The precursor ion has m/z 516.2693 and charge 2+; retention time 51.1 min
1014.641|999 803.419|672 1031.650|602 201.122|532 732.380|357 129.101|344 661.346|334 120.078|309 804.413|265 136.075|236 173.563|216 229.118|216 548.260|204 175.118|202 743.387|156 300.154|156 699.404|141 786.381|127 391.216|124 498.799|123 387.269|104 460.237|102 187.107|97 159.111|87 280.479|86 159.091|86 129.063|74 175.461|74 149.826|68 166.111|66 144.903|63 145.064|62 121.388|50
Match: DLAALNMQR - firm
Mods: none
Calculated monoisotopic mass: 1030.5230 Da
Precursor mass error: +1.0 ppm
Backbone bonds with an ion: 5 of 8
Protein match: Eosinophil peroxidase (EPX, P11678)
Protein's organism: Homo sapiens
Specificity: one end was not made by the enzyme
Residues the ladder does not order: D1-L2, N6-Q8
Ion assignments:
803.42,y7
201.12,a2
732.38,y6
661.35,y5
229.12,b2
548.26,y4
175.12,y1
300.15,b3

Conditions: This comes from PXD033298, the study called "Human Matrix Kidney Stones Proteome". The specimen is from Homo sapiens. Digestion: trypsin. The experiment used Orbitrap Fusion as its mass spectrometer.